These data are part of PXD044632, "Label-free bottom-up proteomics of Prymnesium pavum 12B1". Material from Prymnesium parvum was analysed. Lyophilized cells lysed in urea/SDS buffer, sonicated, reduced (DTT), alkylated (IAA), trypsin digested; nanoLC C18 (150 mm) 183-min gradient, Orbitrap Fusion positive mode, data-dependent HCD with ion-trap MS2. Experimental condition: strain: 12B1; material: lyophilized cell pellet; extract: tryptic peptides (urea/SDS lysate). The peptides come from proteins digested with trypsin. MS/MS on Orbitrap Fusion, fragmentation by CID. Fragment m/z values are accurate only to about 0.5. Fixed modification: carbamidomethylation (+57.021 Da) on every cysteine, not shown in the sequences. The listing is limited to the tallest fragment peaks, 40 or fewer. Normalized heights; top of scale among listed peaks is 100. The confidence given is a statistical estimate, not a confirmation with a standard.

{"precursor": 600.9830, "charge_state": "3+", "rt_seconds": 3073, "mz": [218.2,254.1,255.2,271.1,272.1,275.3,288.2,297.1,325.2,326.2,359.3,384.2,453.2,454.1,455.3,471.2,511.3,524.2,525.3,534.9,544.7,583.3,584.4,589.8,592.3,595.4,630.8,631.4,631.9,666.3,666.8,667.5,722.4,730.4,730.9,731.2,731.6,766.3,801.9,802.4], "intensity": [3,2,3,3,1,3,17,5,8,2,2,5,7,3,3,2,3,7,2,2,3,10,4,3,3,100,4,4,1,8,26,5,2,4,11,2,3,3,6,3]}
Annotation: 275.3 y2 +KK; 544.7 y10(2+); 630.8 y12(2+) +AT; 666.8 y13(2+) +A; 730.9 y14(2+) +Q; 271.1 b3 +QAA; 254.1 b3-NH3; 325.2 b4-NH3; 453.2 b5-NH3; 524.2 b6-NH3; 454.1 b5-NH3 iso1; 525.3 b6-NH3 iso1
Proposed peptide: QAAAQAATQVAGTELDKK
Posterior probability: 99%
Calculated monoisotopic mass: 1799.9377 Da; Error: -5.9 ppm; Share of listed intensity explained: 28%; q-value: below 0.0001; Source protein: ENTH domain-containing protein (AB1Y20_016550, A0AB34ID40)